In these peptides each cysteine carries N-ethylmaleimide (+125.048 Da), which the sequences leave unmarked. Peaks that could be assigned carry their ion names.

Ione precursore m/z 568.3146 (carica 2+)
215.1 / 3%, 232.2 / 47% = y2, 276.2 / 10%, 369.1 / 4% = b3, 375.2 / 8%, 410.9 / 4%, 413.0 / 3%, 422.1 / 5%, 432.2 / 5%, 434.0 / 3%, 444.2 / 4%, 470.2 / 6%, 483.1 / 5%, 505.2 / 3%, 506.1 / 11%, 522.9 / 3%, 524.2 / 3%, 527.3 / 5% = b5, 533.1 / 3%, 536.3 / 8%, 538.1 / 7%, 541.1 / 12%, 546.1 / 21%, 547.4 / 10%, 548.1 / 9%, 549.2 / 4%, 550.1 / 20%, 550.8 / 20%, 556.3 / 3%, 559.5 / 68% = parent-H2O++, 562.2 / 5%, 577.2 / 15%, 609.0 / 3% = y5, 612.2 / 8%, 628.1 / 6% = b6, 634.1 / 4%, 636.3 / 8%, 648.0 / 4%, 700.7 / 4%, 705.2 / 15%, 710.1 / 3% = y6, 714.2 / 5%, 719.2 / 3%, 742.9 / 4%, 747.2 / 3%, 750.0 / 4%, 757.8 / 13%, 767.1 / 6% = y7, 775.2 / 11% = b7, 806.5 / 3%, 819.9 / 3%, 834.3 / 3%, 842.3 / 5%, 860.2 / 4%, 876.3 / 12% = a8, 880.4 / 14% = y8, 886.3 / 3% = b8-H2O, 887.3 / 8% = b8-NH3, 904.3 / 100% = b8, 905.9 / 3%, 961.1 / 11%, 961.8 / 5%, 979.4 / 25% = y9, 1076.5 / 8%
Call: RVIGTTFEGR
Confidence in the match: 0.99
Modifications: none; Error: +0.1 ppm; Bonds covered: 8 of 9; Taxon: Mus musculus; Precursor neutral mass: 1134.615 Da

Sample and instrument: Protease for the digest: trypsin. The fragmentation method was CID, and the measurements were made on Orbitrap Fusion Lumos. MS2 resolution: low (0.5 m/z tolerance).